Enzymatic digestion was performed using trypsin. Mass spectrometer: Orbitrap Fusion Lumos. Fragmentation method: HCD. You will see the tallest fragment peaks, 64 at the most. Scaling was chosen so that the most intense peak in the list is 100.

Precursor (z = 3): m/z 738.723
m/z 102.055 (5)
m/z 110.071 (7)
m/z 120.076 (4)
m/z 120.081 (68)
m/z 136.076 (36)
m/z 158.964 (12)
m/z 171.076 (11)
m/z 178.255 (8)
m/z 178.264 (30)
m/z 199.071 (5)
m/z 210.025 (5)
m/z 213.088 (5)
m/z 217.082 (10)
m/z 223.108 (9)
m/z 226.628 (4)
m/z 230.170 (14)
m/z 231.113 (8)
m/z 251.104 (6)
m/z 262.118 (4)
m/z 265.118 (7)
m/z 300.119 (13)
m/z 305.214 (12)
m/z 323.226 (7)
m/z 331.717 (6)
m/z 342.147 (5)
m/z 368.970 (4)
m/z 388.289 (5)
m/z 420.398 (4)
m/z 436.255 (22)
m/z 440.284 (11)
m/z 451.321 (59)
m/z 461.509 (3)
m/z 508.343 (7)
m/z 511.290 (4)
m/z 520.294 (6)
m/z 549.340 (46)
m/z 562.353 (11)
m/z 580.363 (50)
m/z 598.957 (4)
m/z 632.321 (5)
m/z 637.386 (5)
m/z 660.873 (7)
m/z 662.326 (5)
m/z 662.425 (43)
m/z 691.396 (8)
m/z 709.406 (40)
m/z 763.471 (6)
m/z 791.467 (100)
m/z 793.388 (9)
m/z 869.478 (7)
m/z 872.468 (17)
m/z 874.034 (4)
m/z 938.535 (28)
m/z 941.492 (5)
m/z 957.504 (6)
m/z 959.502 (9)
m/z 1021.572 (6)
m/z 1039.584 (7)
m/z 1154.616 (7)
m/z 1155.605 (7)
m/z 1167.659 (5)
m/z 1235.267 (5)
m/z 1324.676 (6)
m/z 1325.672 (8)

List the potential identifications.
[+304.2071]-MLLEFTDTSYEEK[+304.2071] [99%]

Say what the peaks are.
451.321 (y1) | 580.363 (y2) | 709.406 (y3) | 872.468 (y4) | 959.502 (y5) | 436.255 (b1) | 549.340 (b2) | 662.425 (b3) | 791.467 (b4) | 938.535 (b5) | 1039.584 (b6) | 1154.616 (b7) | 562.353 (y2-H2O) | 691.396 (y3-H2O) | 941.492 (y5-H2O) | 1021.572 (b6-H2O) | 1324.676 (b9-H2O) | 763.471 (a4) | 199.071 (int(TD-H2O)) | 217.082 (int(TD)) | 223.108 (int(SY-CO)) | 251.104 (int(SY)) | 102.055 (E immonium) | 120.081 (F immonium) | 136.076 (Y immonium) | 305.214 (whole tag) | 1325.672 (b9-H2O 13C)

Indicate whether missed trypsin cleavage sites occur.
No, none.